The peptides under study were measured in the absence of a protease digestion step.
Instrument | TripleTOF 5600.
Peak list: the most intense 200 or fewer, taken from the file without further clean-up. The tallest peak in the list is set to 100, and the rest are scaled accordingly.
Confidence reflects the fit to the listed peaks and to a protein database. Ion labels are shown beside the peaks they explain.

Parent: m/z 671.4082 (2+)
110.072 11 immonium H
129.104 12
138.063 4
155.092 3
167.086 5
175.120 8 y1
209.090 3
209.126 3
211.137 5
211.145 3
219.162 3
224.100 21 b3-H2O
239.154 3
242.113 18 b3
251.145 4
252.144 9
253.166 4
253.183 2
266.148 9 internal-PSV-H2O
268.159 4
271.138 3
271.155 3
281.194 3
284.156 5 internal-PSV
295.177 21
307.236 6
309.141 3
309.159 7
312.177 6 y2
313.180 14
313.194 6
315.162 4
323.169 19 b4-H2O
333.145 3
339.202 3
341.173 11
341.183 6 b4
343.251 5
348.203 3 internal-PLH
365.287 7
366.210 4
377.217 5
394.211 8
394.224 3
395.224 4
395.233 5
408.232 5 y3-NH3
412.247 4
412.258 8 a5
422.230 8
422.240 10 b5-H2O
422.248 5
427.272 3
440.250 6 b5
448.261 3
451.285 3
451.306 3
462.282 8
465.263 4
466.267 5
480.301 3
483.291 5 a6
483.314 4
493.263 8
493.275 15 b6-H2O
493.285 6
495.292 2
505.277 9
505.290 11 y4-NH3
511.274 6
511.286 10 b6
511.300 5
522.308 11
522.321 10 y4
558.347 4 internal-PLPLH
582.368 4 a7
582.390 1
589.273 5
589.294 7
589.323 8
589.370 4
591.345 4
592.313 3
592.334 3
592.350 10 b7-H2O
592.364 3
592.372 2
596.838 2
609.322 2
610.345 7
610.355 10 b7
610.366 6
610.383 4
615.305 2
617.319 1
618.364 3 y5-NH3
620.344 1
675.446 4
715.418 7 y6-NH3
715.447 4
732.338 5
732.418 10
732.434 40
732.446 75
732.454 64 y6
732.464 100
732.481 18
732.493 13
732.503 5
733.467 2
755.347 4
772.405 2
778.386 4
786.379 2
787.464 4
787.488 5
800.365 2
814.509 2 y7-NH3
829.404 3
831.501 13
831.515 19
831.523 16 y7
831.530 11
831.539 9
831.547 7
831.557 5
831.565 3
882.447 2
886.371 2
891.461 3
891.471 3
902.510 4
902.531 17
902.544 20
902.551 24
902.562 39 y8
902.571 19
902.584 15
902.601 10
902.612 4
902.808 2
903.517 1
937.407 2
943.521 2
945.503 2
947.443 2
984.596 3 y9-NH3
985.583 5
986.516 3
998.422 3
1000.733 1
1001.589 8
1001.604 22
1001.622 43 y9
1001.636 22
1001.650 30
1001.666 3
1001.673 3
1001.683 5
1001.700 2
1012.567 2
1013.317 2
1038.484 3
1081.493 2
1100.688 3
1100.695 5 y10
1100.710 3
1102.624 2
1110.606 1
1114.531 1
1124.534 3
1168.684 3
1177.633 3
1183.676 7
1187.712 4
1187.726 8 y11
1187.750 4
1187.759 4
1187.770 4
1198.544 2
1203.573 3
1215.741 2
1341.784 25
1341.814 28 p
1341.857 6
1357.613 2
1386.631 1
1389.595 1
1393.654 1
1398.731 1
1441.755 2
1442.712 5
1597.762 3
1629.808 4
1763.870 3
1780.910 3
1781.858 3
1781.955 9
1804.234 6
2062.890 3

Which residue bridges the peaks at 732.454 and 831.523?
The interval measures 99.069 and matches valine (V), residue mass 99.068.

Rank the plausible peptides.
GPSVVAVPLPLHR, confident, 99%

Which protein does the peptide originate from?
Alpha-2-HS-glycoprotein (AHSG, P12763, Bos taurus), residues 294 to 306.

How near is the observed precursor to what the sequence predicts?
The calculated m/z equals 671.4037; accordingly, the error equals +6.7 ppm.

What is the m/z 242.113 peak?
The peak at m/z 242.113 is b3: the first 3 residues (GPS), charge 1+.

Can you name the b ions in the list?
b3, b4, b5, b6 and b7.